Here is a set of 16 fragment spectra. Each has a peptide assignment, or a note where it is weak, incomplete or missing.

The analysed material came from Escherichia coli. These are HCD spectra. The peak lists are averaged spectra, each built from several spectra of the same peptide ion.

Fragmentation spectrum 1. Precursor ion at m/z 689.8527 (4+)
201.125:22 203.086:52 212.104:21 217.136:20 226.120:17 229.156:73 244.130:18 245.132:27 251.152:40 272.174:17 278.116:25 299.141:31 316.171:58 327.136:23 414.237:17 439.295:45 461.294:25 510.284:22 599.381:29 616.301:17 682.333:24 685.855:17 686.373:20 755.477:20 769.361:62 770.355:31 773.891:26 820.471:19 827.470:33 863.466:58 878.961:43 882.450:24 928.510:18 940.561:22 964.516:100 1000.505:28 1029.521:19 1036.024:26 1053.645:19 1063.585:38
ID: KDLDTIANEPLHYDWEALRESIK
Confidence: weak
Alternatives: nothing close
Peak labels: {"226.120": "b2-H2O", "244.130": "b2", "686.373": "b6", "773.891": "y12^2", "878.961": "y14^2", "928.510": "y8-NH3", "1000.505": "b9", "1036.024": "y17^2"}

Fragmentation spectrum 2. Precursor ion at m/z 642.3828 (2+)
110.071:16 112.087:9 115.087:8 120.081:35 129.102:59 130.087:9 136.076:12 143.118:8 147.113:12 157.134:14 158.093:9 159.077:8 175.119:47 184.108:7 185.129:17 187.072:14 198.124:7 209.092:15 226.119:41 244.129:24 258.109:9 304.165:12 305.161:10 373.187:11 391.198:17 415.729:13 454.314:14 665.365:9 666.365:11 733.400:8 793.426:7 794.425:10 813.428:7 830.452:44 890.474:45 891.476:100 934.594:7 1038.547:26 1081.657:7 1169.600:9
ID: IAIRPPVGSAFR
Confidence: strong
Alternatives: nothing close
Modified residues: none
Molecular formula: C59H98N18O14
Theoretical neutral mass: 1282.7510 Da
Order taken from the database: I1-A2, I3-R4, P6-F11
Peak labels: {"112.087": "immonium R-NH3", "120.081": "immonium F", "157.134": "a2", "158.093": "y1-NH3", "175.119": "y1", "185.129": "b2", "226.119": "VGS-H2O internal", "244.129": "VGS internal", "305.161": "y2-NH3", "415.729": "y8^2", "454.314": "b4", "733.400": "y7", "813.428": "y8-NH3", "830.452": "y8"}

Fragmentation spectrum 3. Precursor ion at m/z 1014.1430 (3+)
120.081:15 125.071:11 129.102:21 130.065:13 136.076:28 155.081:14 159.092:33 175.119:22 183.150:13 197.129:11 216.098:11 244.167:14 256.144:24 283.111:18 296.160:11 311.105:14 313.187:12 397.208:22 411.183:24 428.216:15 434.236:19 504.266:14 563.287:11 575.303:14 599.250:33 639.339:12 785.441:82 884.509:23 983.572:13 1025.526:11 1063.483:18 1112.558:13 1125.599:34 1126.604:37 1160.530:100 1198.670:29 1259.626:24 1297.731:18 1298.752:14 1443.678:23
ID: KELTVIGSWMN[Deamidated]YSSPWPGQEWETASR
Confidence: weak
Alternatives: nothing close
Peak labels: {"136.076": "immonium Y", "159.092": "immonium W", "175.119": "y1", "434.236": "y4", "563.287": "y5", "1063.483": "y9", "1160.530": "y10", "1443.678": "y12"}

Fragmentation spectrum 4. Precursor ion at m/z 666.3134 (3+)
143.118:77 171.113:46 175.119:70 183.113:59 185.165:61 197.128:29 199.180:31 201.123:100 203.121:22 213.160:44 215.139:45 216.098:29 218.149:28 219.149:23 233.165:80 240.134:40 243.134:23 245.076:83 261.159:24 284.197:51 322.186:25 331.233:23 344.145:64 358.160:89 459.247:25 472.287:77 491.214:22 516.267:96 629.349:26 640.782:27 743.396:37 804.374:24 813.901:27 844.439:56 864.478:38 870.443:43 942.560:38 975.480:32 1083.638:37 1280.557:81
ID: IDEVFIGSC[Carbamidomethyl]MTN[Deamidated]IGHFR
Confidence: strong
Alternatives: nothing close
Modified residues: carbamidomethylation on C9 and deamidation on N12
Molecular formula: C87H133N23O27S2
Theoretical neutral mass: 1995.9183 Da
Order taken from the database: I1-E3, V4-I6, G7-N12
Peak labels: {"175.119": "y1", "201.123": "a2", "322.186": "y2", "344.145": "DEV internal", "358.160": "b3", "459.247": "y3", "491.214": "DEVF internal", "516.267": "y4", "629.349": "y5", "640.782": "y11^2", "1280.557": "y11"}

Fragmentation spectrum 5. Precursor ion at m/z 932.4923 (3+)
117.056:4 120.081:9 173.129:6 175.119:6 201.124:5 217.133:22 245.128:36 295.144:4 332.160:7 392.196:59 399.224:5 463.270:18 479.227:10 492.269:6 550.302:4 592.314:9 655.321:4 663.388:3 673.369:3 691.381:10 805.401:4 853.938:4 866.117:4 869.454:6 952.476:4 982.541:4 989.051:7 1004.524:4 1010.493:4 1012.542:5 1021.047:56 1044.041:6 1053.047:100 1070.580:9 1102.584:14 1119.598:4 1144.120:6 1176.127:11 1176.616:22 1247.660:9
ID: ISPFFVPSTIVNM[Oxidation]VAGHLTIM[Oxidation]YGLR
Confidence: very strong
Alternatives: nothing close
Modified residues: oxidation on M13 and oxidation on M21
Molecular formula: C129H203N31O34S2
Theoretical neutral mass: 2794.4550 Da
Order taken from the database: I1-S2, P3-F4, S8-I10, V11-V14, T19-I20, M21-L24
Peak labels: {"120.081": "immonium F", "173.129": "a2", "175.119": "y1", "201.124": "b2", "217.133": "PF-CO internal", "245.128": "PF internal", "295.144": "FF internal", "332.160": "SPF internal", "392.196": "PFF internal", "399.224": "PSTI internal", "479.227": "SPFF internal", "592.314": "b5", "655.321": "y5", "663.388": "a6", "673.369": "b6-H2O", "691.381": "b6", "853.938": "y15^2", "869.454": "y7", "982.541": "y8", "1004.524": "y18^2", "1021.047": "y19-CH4SO^2", "1044.041": "y19-H2O^2", "1053.047": "y19^2", "1070.580": "y20-CH4SO^2", "1102.584": "y20^2", "1119.598": "y9", "1144.120": "y21-CH4SO^2", "1176.127": "y21^2", "1176.616": "y10", "1247.660": "y11"}

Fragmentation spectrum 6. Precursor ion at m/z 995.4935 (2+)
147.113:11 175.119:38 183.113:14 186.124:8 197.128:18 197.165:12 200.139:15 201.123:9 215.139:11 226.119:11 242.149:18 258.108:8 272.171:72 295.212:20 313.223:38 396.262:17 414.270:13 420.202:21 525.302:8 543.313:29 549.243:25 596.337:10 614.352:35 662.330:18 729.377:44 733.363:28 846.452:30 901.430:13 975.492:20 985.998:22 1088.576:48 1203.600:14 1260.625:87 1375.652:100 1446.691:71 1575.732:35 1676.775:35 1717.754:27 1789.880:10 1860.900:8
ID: KALTEAN[Deamidated]GDIELAIEN[Deamidated]MR
Confidence: strong
Alternatives: nothing close
Modified residues: deamidation on N7 and deamidation on N16
Molecular formula: C83H140N22O32S
Theoretical neutral mass: 1988.9725 Da
Order taken from the database: K1-A2, G8-D9, I10-M17
Peak labels: {"175.119": "y1", "183.113": "b2-NH3", "200.139": "b2", "295.212": "b3-H2O", "313.223": "b3", "396.262": "b4-H2O", "414.270": "b4", "525.302": "b5-H2O", "543.313": "b5", "596.337": "b6-H2O", "614.352": "b6", "729.377": "b7", "901.430": "b9"}

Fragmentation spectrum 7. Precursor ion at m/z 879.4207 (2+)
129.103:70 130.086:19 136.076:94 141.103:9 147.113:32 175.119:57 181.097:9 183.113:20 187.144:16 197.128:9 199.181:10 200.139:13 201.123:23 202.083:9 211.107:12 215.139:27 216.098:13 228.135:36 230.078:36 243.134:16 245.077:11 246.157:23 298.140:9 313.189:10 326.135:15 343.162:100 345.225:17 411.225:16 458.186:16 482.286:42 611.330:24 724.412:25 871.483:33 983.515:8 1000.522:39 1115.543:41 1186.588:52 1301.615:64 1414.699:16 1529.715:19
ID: IN[Deamidated]DLDADEFLEHVAR
Confidence: very strong
Alternatives: nothing close
Modified residues: deamidation on N2
Molecular formula: C76H116N20O28
Theoretical neutral mass: 1756.8268 Da
Order taken from the database: I1-N2
Peak labels: {"175.119": "y1", "201.123": "a2", "211.107": "b2-H2O", "215.139": "LE-CO internal", "243.134": "LE internal", "245.077": "DE internal", "246.157": "y2", "326.135": "b3-H2O", "345.225": "y3", "482.286": "y4", "611.330": "y5", "724.412": "y6", "871.483": "y7", "1000.522": "y8", "1115.543": "y9", "1186.588": "y10", "1301.615": "y11", "1414.699": "y12", "1529.715": "y13"}

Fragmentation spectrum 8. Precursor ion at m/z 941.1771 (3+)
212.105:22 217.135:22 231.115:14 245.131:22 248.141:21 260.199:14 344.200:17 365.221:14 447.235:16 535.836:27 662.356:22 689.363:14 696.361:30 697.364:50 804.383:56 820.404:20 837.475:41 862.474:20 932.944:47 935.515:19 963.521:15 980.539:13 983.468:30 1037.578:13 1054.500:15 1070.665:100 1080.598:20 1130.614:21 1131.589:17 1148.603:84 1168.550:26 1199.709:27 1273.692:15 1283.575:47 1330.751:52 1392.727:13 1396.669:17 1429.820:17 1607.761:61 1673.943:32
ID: KFTGEVSLTGQPFVMEPSKTVGQLLK
Confidence: strong
Alternatives: nothing close
Modified residues: none
Molecular formula: C128H209N31O38S
Theoretical neutral mass: 2820.5096 Da
Order taken from the database: K1-F2, T3-V6, S7-L8, G10-Q11, P12-F13, P17-L24, L25-K26
Peak labels: {"217.135": "PF-CO internal", "231.115": "VM internal", "245.131": "PF internal", "260.199": "y2", "344.200": "PFV internal", "535.836": "y10^2", "662.356": "b6", "837.475": "y15^2", "862.474": "b8", "935.515": "p-NH3^3", "963.521": "b9", "980.539": "y18^2", "1070.665": "y10", "1080.598": "y20^2", "1148.603": "b11", "1199.709": "y11", "1273.692": "y24^2", "1330.751": "y12", "1392.727": "b13", "1429.820": "y13", "1673.943": "y15"}

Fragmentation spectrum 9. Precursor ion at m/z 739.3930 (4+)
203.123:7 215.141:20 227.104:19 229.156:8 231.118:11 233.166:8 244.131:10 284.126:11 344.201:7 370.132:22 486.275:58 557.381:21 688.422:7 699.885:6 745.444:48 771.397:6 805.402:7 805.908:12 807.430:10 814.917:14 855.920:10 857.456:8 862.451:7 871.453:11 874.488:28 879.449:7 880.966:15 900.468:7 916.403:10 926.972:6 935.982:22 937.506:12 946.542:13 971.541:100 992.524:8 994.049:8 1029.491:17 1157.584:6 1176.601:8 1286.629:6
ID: IEGDDRTELKEALASLELPEGMGLIVR
Confidence: very strong
Alternatives: nothing close
Modified residues: none
Molecular formula: C127H216N34O44S
Theoretical neutral mass: 2953.5430 Da
Order taken from the database: I1-E8, A12-A14, G23-R27
Peak labels: {"215.141": "a2", "227.104": "PE internal", "284.126": "PEG internal", "486.275": "y9^2", "557.381": "y5", "688.422": "y6", "745.444": "y7", "771.397": "b14^2", "805.908": "b15-H2O^2", "814.917": "b15^2", "857.456": "y8-NH3", "862.451": "b16-H2O^2", "871.453": "b16^2", "874.488": "y8", "916.403": "b8", "926.972": "b17-H2O^2", "935.982": "b17^2", "971.541": "y9", "992.524": "b18^2", "1029.491": "b9", "1157.584": "b10", "1286.629": "b11"}

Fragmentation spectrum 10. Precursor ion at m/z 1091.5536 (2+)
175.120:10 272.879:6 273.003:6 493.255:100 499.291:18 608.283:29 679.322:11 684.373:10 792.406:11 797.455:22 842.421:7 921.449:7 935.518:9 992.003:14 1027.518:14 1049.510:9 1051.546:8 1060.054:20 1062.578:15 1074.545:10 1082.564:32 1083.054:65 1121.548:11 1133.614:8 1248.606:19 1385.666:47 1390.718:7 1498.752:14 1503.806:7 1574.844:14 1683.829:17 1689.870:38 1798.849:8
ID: KAAIDNAIHQAQELAN[Deamidated]GFNR
Confidence: very strong
Alternatives: nothing close
Modified residues: deamidation on N16
Molecular formula: C93H148N30O31
Theoretical neutral mass: 2181.0927 Da
Order taken from the database: A3-I4, N6-A7, G17-N19
Peak labels: {"175.120": "y1", "493.255": "y4", "499.291": "b5", "608.283": "y5", "679.322": "y6", "684.373": "b7", "792.406": "y7", "797.455": "b8", "842.421": "y15^2", "921.449": "y8", "992.003": "y18^2", "1027.518": "y19^2", "1049.510": "y9", "1062.578": "b10", "1082.564": "p-H2O^2", "1083.054": "p-NH3^2", "1133.614": "b11", "1248.606": "y11", "1385.666": "y12", "1390.718": "b13", "1498.752": "y13", "1503.806": "b14", "1574.844": "b15", "1683.829": "y15", "1689.870": "b16", "1798.849": "y16"}

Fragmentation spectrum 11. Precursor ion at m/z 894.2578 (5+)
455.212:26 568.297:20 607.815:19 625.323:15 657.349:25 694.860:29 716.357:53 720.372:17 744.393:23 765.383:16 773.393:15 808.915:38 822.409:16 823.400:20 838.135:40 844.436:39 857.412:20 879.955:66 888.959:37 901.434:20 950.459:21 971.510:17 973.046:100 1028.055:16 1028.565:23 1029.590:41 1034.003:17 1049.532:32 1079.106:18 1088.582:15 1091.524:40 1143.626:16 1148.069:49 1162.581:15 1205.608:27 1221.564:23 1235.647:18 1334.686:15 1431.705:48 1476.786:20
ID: IGKDDPAHINDVIVEAAISTILDC[Carbamidomethyl]EDSVAAVDAEDKILLYR
Confidence: strong
Alternatives: nothing close
Modified residues: carbamidomethylation on C24
Molecular formula: C194H316N50O68S
Theoretical neutral mass: 4466.2527 Da
Order taken from the database: I1-I13, I18-I21, C24-V28, D32-D35, K36-Y40
Peak labels: {"694.860": "b13^2", "744.393": "b14^2", "808.915": "b15^2", "844.436": "b16^2", "879.955": "b17^2", "971.510": "b19-NH3^2", "1034.003": "y18^2", "1091.524": "y19^2", "1143.626": "b22^2", "1148.069": "y20^2", "1221.564": "b35^3", "1235.647": "y10", "1334.686": "y11", "1431.705": "b40^3", "1476.786": "y13"}

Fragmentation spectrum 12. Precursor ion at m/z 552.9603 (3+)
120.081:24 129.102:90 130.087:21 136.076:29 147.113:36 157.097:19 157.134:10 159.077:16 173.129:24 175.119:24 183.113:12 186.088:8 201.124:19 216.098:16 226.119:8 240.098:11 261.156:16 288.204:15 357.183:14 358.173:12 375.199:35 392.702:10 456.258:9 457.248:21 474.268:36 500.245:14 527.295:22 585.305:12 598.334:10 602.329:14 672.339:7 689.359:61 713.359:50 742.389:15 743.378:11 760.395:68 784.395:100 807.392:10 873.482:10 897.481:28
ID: KAGAQAADALASQVNNK
Confidence: very strong
Alternatives: nothing close
Modified residues: none
Molecular formula: C68H117N23O25
Theoretical neutral mass: 1655.8591 Da
Order taken from the database: K1-Q5
Peak labels: {"120.081": "b3-H2O^2", "129.102": "y1-H2O", "130.087": "y1-NH3", "147.113": "y1", "159.077": "AS internal", "183.113": "b2-NH3", "216.098": "SQ internal", "261.156": "y2", "357.183": "b8^2", "358.173": "y3-NH3", "375.199": "y3", "392.702": "b9^2", "456.258": "b5", "474.268": "y4", "527.295": "b6", "585.305": "y5-NH3", "598.334": "b7", "602.329": "y5", "689.359": "y6", "713.359": "b8", "742.389": "y7-H2O", "760.395": "y7", "784.395": "b9", "873.482": "y8", "897.481": "b10"}

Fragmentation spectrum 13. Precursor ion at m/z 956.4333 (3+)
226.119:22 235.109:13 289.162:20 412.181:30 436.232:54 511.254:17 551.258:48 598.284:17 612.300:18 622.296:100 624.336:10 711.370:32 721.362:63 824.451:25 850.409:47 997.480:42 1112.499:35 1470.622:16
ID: ISPQGEVIN[Deamidated]DTLEDDQDFEVADFNR
Confidence: very strong
Alternatives: nothing close
Modified residues: deamidation on N9
Molecular formula: C122H183N31O49
Theoretical neutral mass: 2866.2781 Da
Order taken from the database: I1-E6, N9-E13, D14-Q16, N24-R25
Peak labels: {"226.119": "PQ internal", "289.162": "y2", "412.181": "PQGE internal", "436.232": "y3", "511.254": "PQGEV internal", "551.258": "y4", "612.300": "b6", "622.296": "y5", "624.336": "PQGEVI internal", "711.370": "b7", "721.362": "y6", "824.451": "b8", "850.409": "y7", "997.480": "y8", "1112.499": "y9", "1470.622": "y12"}

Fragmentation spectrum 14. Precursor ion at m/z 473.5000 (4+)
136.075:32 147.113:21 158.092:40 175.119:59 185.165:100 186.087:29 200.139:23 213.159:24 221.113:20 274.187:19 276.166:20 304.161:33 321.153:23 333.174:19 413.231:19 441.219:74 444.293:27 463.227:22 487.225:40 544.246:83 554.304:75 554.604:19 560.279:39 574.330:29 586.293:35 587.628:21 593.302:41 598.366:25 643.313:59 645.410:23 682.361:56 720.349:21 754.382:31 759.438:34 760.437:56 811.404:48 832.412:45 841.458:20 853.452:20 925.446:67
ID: IVNRTN[Deamidated]GPLNEQLHER
Confidence: moderate
Alternatives: IVN[Deamidated]RTNGPLNEQLHER, very weak
Peak labels for the leading candidate: {"158.092": "y1-NH3", "175.119": "y1", "185.165": "a2", "213.159": "b2", "221.113": "y3^2", "304.161": "y2", "333.174": "y5-NH3^2", "441.219": "y3", "463.227": "y7^2", "487.225": "NRTN[Deamidated] internal", "554.304": "y4", "560.279": "y14^3", "593.302": "y15^3", "682.361": "y5", "811.404": "y6", "853.452": "b8", "925.446": "y7"}

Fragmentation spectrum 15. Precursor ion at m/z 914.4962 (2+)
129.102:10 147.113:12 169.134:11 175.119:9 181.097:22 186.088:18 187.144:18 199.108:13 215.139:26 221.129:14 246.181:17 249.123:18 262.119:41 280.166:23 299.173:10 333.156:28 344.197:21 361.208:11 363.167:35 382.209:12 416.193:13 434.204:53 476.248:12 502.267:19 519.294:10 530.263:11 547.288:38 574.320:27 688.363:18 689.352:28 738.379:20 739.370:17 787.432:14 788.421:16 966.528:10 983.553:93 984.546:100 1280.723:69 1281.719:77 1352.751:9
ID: ITFNAPTVPVVN[Deamidated]NVDVK
Confidence: strong
Alternatives: nothing close
Modified residues: deamidation on N12
Molecular formula: C83H134N20O26
Theoretical neutral mass: 1826.9778 Da
Order taken from the database: I1-T2, F3-N4, P6-V8, P9-V10, N13-V14
Peak labels: {"129.102": "y1-H2O", "147.113": "y1", "181.097": "PT-H2O internal", "186.088": "NA internal", "187.144": "a2", "199.108": "PT internal", "215.139": "b2", "221.129": "TF-CO internal", "246.181": "y2", "249.123": "TF internal", "262.119": "FN internal", "333.156": "FNA internal", "344.197": "b3-H2O", "361.208": "y3", "363.167": "TFN internal", "434.204": "TFNA internal", "476.248": "b4", "519.294": "a5", "530.263": "b5-NH3", "547.288": "b5", "574.320": "y5", "689.352": "y6", "788.421": "y7", "966.528": "y9-H2O", "984.546": "y9", "1281.719": "y12", "1352.751": "y13"}

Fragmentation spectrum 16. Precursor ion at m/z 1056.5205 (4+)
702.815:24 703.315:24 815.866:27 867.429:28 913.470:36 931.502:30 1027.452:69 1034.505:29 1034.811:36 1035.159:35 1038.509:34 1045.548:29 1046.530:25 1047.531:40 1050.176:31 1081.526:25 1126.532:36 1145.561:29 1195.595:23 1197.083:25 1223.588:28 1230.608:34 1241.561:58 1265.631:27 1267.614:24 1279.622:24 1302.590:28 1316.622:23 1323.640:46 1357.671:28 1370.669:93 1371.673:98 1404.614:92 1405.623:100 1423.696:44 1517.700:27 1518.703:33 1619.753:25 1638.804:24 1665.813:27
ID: IGSFEAALLAYVDRDHAPLM[Oxidation]QEINQTGGYN[Deamidated]DEIEGKLK
Confidence: very weak
Alternatives: IGSFEAALLAYVDRDHAPLM[Oxidation]QEIN[Deamidated]QTGGYNDEIEGKLK, very weak
Peak labels for the leading candidate: {"913.470": "y8-H2O", "931.502": "y8", "1046.530": "y9", "1145.561": "y30^3", "1230.608": "y33^3", "1323.640": "y12", "1370.669": "y37^3"}